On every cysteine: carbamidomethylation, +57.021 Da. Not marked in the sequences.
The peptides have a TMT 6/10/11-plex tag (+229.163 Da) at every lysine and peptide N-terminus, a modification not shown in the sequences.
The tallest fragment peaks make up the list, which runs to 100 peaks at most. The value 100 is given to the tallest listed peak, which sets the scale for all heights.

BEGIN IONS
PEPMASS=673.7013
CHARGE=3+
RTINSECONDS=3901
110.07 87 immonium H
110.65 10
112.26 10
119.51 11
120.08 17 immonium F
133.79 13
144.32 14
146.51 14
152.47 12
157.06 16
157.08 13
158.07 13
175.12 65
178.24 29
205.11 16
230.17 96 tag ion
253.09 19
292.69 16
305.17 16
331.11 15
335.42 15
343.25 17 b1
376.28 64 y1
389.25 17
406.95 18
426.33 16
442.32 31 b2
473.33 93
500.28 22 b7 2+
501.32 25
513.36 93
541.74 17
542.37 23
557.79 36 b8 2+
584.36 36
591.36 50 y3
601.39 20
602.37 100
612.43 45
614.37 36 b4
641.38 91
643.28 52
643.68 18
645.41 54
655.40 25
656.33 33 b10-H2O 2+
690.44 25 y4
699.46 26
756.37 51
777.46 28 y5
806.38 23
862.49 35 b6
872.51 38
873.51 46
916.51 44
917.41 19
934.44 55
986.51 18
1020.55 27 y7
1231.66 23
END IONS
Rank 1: LVGDFTHDQSVSQK
Estimated probability: 0.99
Modified residues: only the fixed ones; Chemical formula: C83[13C]8H145N21[15N]2O28; Intensity explained: 30%; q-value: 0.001; Organism: Felis catus; Order not shown by the fragments: G3-D4, F5-T6, S12-Q13

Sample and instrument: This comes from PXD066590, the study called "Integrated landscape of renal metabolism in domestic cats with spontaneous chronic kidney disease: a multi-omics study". The analysed material came from Felis catus. Sample details: material: kidney medulla. Digestion: trypsin. Acquired on Orbitrap Fusion Lumos.